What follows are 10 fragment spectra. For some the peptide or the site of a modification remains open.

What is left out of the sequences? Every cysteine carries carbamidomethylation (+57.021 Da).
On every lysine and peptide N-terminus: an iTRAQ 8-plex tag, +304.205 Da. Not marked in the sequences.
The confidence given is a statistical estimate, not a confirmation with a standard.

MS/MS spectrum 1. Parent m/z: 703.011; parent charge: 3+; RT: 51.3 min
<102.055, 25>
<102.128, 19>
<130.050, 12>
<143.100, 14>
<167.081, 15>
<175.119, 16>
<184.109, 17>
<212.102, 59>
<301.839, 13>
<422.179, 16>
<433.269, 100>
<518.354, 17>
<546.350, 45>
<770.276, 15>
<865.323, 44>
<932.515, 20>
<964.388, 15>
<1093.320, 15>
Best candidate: QLISGEPNVSY(ph)ICSR
Match confidence: fairly confident
Chemical formula: C80[13C]7H144N24[15N]O31PS | Calculated mass: 2106.0124 Da | Share of listed intensity explained: 74% | Precursor neutral mass: 2106.011 Da
Ions assigned:
y1+: 175.12
y3+: 422.18
y6+: 865.32
y7+: 964.39
b1+: 433.27
b2+: 546.35
a2+: 518.35
internal PN-CO: 184.11
internal PN: 212.10
immonium E: 102.06

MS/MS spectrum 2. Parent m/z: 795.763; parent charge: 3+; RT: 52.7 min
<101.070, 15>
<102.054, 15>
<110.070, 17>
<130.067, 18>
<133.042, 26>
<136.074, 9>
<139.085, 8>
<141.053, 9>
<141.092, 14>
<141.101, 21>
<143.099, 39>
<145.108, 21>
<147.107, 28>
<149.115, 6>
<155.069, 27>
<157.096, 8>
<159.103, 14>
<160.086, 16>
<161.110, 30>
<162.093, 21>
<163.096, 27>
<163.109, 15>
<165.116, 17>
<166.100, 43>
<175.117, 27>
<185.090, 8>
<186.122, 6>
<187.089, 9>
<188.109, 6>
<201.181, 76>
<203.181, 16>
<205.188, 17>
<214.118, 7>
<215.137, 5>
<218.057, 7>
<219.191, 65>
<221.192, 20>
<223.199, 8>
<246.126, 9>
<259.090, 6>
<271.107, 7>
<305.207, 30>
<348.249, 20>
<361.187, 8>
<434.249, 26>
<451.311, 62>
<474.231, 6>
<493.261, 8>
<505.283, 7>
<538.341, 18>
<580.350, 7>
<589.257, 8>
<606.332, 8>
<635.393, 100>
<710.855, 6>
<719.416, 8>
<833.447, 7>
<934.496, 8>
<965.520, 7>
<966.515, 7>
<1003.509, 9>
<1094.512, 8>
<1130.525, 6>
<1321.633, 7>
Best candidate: EATLGGTCLNVGCIPSK
Match confidence: confident
Chemical formula: C87[13C]14H173N27[15N]2O32S2 | Calculated mass: 2384.2653 Da | Share of listed intensity explained: 29% | Precursor neutral mass: 2384.267 Da
Ions assigned:
y1+: 451.31
y2+: 538.34
y3+: 635.39
y6+: 965.52
b1+: 434.25
b2+: 505.28
b3+: 606.33
b4+: 719.42
b6+: 833.45
b7+: 934.50
immonium E: 102.05
immonium C(cam): 133.04
cleaved tag: 305.21
y6+ 13C: 966.52

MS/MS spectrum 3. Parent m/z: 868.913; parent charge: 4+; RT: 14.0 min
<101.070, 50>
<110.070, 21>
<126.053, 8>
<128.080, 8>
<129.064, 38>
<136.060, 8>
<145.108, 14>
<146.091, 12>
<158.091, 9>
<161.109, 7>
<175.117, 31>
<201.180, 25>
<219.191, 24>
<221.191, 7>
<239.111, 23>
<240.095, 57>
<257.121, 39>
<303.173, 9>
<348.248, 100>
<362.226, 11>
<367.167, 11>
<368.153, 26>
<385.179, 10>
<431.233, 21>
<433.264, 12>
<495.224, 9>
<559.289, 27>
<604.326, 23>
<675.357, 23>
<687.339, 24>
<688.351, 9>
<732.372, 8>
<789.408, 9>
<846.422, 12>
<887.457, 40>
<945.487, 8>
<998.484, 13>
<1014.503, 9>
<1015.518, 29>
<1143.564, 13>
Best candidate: GAGGGAGGGVS(ph)PSHQQQQQQQQQSLQQQQR
Match confidence: leaning
Could also be: GAGGGAGGGVSPS(ph)HQQQQQQQQQSLQQQQR, doubtful
Positional isomers that this scan does not fully resolve.
Precursor neutral mass: 3471.623 Da
Ions assigned for the leading candidate:
y1+: 175.12
y2+: 303.17
y3+: 431.23
y4+: 559.29
y5+: 687.34
y7+: 887.46
y8+: 1015.52
y9+: 1143.56
b1+: 362.23
b2+: 433.26
b5+: 604.33
b6+: 675.36
b8+: 789.41
b9+: 846.42
b10+: 945.49
y1-NH3+: 158.09
y8-NH3+: 998.48
b11-H3PO4+: 1014.50
b15-H3PO4++: 732.37
internal QQQ: 385.18
immonium Q: 101.07
immonium H: 110.07

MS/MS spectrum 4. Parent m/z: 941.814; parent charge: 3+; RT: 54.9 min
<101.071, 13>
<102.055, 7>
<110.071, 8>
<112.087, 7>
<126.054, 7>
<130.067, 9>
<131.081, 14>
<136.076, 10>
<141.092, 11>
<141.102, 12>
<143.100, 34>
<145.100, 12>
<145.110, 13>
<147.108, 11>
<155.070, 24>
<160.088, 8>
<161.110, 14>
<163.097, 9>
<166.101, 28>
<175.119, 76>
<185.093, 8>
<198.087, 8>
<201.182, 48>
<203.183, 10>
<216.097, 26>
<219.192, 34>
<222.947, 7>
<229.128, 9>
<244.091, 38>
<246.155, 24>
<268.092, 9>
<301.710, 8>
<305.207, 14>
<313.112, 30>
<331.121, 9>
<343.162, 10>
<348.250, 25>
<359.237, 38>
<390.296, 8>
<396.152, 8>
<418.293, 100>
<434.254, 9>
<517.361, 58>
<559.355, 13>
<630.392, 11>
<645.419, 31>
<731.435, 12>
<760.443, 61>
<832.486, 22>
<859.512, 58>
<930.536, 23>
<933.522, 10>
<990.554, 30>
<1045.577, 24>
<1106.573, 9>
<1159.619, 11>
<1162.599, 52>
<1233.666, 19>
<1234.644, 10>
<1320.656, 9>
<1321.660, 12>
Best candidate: LVQDVADNTNESAGDGTTTATVLAR
Match confidence: confident
Chemical formula: C109[13C]7H195N34[15N]O46 | Calculated mass: 2822.4201 Da | Share of listed intensity explained: 65% | Precursor neutral mass: 2822.420 Da
Ions assigned:
y1+: 175.12
y2+: 246.16
y3+: 359.24
y5+: 559.36
y6+: 630.39
y7+: 731.44
y8+: 832.49
y9+: 933.52
y10+: 990.55
y12+: 1162.60
y14+: 1320.66
b1+: 418.29
b2+: 517.36
b3+: 645.42
b4+: 760.44
b5+: 859.51
b6+: 930.54
b7+: 1045.58
b8+: 1159.62
y2-NH3+: 229.13
a1+: 390.30
internal NT-H2O: 198.09
internal NT: 216.10
internal QD: 244.09
internal DNT-H2O: 313.11
internal DNT: 331.12
internal VQD: 343.16
immonium Q: 101.07
immonium E: 102.06
immonium R-NH3: 112.09
y14+ 13C: 1321.66

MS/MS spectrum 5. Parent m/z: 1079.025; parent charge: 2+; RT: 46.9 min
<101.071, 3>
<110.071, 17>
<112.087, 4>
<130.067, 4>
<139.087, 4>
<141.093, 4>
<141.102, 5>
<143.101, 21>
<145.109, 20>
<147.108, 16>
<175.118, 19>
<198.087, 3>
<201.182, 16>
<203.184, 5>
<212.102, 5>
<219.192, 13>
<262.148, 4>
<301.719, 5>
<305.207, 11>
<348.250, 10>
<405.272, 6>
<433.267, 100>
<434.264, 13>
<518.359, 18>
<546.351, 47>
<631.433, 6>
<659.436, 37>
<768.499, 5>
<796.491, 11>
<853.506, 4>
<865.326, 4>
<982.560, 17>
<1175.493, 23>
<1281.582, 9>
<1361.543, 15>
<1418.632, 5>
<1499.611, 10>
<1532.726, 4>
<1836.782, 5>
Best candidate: QLLHGEPNVSY(ph)ICSR
Match confidence: confident
Chemical formula: C83[13C]7H146N26[15N]O30PS | Calculated mass: 2156.0392 Da | Share of listed intensity explained: 65% | Precursor neutral mass: 2156.035 Da
Ions assigned:
y1+: 175.12
y2+: 262.15
y6+: 865.33
y9+: 1175.49
y11+: 1361.54
b1+: 433.27
b2+: 546.35
b3+: 659.44
b4+: 796.49
b5+: 853.51
b6+: 982.56
a1+: 405.27
a2+: 518.36
a3+: 631.43
a4+: 768.50
internal PN: 212.10
immonium Q: 101.07
immonium H: 110.07
immonium R-NH3: 112.09

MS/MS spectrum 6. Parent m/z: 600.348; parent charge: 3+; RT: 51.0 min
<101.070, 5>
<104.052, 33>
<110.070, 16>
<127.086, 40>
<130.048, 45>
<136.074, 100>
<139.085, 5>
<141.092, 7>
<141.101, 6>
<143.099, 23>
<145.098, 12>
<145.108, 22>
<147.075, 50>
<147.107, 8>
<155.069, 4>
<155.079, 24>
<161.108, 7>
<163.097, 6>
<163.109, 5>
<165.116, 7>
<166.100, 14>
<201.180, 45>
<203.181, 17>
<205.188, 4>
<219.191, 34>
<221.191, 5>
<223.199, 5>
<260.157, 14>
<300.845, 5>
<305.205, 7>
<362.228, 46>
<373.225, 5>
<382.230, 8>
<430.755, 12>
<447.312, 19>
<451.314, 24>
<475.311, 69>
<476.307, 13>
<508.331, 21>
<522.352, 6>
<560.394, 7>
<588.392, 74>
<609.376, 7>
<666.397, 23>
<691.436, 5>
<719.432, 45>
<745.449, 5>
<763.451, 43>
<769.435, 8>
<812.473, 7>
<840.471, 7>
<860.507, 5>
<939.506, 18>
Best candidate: GILMYGPPGTGK
Match confidence: confident
Chemical formula: C68[13C]14H135N19[15N]2O21S | Calculated mass: 1798.0273 Da | Share of listed intensity explained: 60% | Precursor neutral mass: 1798.022 Da
Ions assigned:
y1+: 451.31
y2+: 508.33
y3+: 609.38
y4+: 666.40
y5+: 763.45
y5++: 382.23
y6+: 860.51
y6++: 430.76
b1+: 362.23
b2+: 475.31
b3+: 588.39
b4+: 719.43
b6+: 939.51
y5-H2O+: 745.45
y5-H2O++: 373.23
a2+: 447.31
a3+: 560.39
a4+: 691.44
internal GP-CO: 127.09
internal GP: 155.08
immonium M: 104.05
immonium Y: 136.07

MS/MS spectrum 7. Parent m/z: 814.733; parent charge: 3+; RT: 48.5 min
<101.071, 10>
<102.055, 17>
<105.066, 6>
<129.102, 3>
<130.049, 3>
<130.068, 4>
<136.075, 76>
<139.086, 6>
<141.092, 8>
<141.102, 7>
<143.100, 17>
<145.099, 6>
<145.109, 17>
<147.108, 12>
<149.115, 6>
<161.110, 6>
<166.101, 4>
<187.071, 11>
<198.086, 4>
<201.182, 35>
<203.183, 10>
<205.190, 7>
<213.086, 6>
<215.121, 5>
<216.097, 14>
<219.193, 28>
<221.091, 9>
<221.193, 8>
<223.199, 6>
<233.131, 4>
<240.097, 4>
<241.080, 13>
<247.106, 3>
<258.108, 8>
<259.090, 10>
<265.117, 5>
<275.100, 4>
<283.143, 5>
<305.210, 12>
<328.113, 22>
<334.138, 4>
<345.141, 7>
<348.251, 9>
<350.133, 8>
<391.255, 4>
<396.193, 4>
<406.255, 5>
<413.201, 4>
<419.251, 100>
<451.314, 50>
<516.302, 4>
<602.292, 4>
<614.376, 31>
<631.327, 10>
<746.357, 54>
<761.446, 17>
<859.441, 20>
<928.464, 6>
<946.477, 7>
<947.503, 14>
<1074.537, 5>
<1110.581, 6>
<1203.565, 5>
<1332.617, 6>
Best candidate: NPDDISQEEYGEFYK
Match confidence: confident
Chemical formula: C95[13C]14H160N24[15N]2O37 | Calculated mass: 2441.1848 Da | Share of listed intensity explained: 69% | Precursor neutral mass: 2441.177 Da
Ions assigned:
y1+: 451.31
y2+: 614.38
y3+: 761.45
y5+: 947.50
y6+: 1110.58
b1+: 419.25
b2+: 516.30
b3+: 631.33
b4+: 746.36
b5+: 859.44
b6+: 946.48
b7+: 1074.54
b8+: 1203.57
b9+: 1332.62
b6-H2O+: 928.46
a1+: 391.26
internal GE: 187.07
internal SQ-H2O: 198.09
internal PD: 213.09
internal SQ: 216.10
internal YG: 221.09
internal QE-H2O: 240.10
internal EE-H2O: 241.08
internal QE: 258.11
internal EE: 259.09
internal PDD: 328.11
internal GEF: 334.14
internal EYG: 350.13
immonium Q: 101.07
immonium E: 102.06
immonium Y: 136.08
cleaved tag: 305.21

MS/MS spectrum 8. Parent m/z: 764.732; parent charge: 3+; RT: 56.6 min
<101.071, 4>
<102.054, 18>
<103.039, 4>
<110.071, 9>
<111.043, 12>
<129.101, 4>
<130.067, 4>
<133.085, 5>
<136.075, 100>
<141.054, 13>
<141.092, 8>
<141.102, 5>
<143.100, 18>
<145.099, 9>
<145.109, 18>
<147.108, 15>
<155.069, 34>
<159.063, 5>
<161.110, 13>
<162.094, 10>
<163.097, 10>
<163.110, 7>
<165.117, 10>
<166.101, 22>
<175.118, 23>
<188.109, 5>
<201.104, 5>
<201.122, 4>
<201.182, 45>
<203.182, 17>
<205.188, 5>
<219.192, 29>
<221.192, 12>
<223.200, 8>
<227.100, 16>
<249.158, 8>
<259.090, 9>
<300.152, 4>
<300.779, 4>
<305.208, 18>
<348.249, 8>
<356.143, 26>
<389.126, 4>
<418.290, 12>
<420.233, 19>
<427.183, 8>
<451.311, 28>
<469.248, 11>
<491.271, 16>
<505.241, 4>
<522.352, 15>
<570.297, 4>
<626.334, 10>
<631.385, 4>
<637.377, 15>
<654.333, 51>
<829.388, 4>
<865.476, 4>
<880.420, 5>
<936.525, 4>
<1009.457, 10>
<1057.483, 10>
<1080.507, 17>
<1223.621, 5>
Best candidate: DAYPEEAYIADLDAK
Match confidence: confident
Chemical formula: C89[13C]14H158N22[15N]2O34 | Calculated mass: 2291.1783 Da | Share of listed intensity explained: 42% | Precursor neutral mass: 2291.174 Da
Ions assigned:
y1+: 451.31
y2+: 522.35
y3+: 637.38
y5+: 865.48
y6+: 936.53
b1+: 420.23
b2+: 491.27
b3+: 654.33
b5+: 880.42
b6+: 1009.46
b7+: 1080.51
a3+: 626.33
internal IAD: 300.15
internal PEE: 356.14
immonium E: 102.05
immonium Y: 136.08
cleaved tag: 305.21

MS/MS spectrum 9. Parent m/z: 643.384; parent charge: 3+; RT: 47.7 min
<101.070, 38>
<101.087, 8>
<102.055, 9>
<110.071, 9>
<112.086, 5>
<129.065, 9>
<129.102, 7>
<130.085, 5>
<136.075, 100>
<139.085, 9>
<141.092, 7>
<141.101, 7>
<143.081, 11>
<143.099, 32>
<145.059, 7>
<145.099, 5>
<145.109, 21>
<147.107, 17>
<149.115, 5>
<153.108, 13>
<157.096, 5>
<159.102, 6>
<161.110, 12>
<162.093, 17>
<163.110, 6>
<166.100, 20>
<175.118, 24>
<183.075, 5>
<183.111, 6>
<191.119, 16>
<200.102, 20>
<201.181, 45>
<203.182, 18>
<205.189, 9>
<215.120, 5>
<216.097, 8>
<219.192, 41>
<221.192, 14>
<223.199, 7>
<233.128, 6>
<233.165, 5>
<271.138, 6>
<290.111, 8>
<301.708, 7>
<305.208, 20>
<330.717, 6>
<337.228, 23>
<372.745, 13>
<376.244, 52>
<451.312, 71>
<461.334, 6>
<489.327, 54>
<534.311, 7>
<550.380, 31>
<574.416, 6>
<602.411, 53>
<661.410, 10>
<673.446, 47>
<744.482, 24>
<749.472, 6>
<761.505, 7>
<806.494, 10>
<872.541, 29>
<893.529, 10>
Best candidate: ALIAAQYSGAQVK
Match confidence: confident
Chemical formula: C73[13C]14H146N22[15N]2O24 | Calculated mass: 1927.1352 Da | Share of listed intensity explained: 56% | Precursor neutral mass: 1927.130 Da
Ions assigned:
y1+: 451.31
y2+: 550.38
y4+: 749.47
y5+: 806.49
y6+: 893.53
b1+: 376.24
b2+: 489.33
b3+: 602.41
b4+: 673.45
b5+: 744.48
b6+: 872.54
y3-NH3+: 661.41
a2+: 461.33
a3+: 574.42
internal GA: 129.07
internal AA: 143.08
internal SG: 145.06
internal AQ: 200.10
internal SGA: 216.10
internal AAQ: 271.14
immonium Q: 101.07
immonium Y: 136.08
cleaved tag: 305.21

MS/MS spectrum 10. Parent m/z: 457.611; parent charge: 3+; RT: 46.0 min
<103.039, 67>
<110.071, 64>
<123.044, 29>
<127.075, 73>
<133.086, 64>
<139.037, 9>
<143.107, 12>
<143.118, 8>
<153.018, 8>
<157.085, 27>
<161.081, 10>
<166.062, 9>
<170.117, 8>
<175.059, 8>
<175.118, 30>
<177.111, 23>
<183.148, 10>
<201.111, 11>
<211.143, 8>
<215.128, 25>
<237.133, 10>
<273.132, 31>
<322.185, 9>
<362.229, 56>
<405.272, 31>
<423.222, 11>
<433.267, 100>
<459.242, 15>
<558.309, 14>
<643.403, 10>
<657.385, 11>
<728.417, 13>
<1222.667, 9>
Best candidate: GAPLAVVHFR
Match confidence: confident
Chemical formula: C57[13C]7H103N18[15N]O14 | Calculated mass: 1369.8137 Da | Share of listed intensity explained: 46% | Precursor neutral mass: 1369.811 Da
Ions assigned:
y1+: 175.12
y2+: 322.19
y3+: 459.24
y4+: 558.31
y5+: 657.39
y6+: 728.42
b1+: 362.23
b2+: 433.27
b4+: 643.40
a2+: 405.27
internal PL-CO: 183.15
internal PL: 211.14
internal VH: 237.13
immonium H: 110.07

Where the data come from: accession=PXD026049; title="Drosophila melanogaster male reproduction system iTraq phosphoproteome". The sample was prepared from Drosophila melanogaster. The sample: material: male reproductive system (testis, accessory gland, ejaculatory duct, ejaculatory bulb); extract: TiO2 phosphopeptide enrichment; mixed conditions: Wolbachia wMel-infected and uninfected males, 3 replicates each. The protein sample was treated with trypsin for digestion. Instrument: Q Exactive HF, HCD.